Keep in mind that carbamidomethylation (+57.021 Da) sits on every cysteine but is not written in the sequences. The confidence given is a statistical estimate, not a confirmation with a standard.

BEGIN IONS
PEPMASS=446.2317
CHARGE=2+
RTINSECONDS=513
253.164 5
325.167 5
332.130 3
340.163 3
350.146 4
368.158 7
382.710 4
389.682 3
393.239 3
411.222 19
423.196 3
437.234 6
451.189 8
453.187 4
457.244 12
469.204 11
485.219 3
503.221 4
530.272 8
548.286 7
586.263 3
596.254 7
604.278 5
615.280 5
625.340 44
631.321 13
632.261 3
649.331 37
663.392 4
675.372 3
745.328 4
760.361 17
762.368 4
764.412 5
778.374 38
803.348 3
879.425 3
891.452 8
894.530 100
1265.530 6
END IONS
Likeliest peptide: LETHTYK, very high
Precursor mass error: -1.0 ppm
Matched intensity: 42%
Bonds covered: 4 of 6
Matched peaks: y5^2 at 325.17 | internal THT at 340.16 | internal ETH-H2O at 350.15 | internal ETH at 368.16 | y3 at 411.22 | precursor-H2O^2 at 437.23 | internal ETHT at 469.20 | y4-H2O at 530.27 | y4 at 548.29 | y5-H2O at 631.32 | y5 at 649.33 | y6-H2O at 760.36 | y6 at 778.37 | precursor at 891.45

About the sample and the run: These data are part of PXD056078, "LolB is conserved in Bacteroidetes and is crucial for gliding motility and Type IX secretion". Sampled organism(s): Flavobacterium johnsoniae. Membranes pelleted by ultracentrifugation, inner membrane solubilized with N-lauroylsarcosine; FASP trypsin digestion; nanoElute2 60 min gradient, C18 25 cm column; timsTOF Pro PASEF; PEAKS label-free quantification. Proteins were digested with trypsin. MS used: timsTOF Pro.